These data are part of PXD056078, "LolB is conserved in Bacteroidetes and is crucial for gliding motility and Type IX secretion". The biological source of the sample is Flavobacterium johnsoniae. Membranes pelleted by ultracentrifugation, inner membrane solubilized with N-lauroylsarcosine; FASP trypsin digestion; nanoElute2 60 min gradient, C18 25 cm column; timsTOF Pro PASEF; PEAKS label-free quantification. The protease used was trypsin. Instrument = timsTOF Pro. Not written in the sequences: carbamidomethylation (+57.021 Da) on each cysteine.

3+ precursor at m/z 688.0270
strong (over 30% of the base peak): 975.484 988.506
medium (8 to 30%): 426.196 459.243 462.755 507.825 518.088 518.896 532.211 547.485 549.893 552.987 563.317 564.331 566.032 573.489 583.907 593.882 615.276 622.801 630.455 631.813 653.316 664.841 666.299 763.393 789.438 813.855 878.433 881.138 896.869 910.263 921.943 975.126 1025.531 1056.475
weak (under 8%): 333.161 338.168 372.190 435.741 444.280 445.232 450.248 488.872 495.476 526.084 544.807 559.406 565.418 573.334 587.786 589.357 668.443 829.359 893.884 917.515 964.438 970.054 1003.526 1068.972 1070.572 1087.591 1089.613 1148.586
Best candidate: NVHIVPEQAVPDGDFPTVK
Match confidence: highly likely
PTMs: none | Calculated monoisotopic mass: 2061.0531 Da | Matched intensity: 40% | Bond coverage: 7 of 18 | Residues whose order the peaks leave open: N1-E7, G13-F15, P16-K19
Fragment assignments: 333.16 is b3-H2O; 426.20 is PEQA internal; 444.28 is y4; 450.25 is b8-H2O 2+; 459.24 is b8 2+; 573.33 is y5-H2O; 763.39 is y7; 789.44 is b7; 878.43 is y8; 975.48 is y9; 988.51 is b9; 1070.57 is b10-NH3; 1087.59 is b10